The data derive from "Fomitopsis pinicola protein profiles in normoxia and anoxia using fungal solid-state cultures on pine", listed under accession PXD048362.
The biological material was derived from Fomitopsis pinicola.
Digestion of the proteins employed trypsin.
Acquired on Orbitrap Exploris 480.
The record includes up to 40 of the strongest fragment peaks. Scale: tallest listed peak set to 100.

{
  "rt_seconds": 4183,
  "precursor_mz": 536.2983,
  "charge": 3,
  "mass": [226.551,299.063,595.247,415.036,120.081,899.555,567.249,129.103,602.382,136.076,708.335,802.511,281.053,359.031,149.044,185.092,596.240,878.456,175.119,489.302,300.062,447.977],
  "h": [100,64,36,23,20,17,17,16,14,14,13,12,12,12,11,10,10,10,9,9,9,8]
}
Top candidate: GHVDDALPSIIATAVK
Match probability: 90%
Lower-ranked matches: none close
Modifications: none; Elemental formula: C71H119N19O23; Calculated mass: 1605.8726 Da; Precursor error: +0.3 ppm; Neutral mass: 1605.873 Da
What each peak is: 489.302 -> y5, 602.382 -> y6 +I, 802.511 -> y8 +SI, 899.555 -> y9 +P, 595.247 -> b6, 708.335 -> b7 +L, 129.103 -> y1-H2O, 567.249 -> a6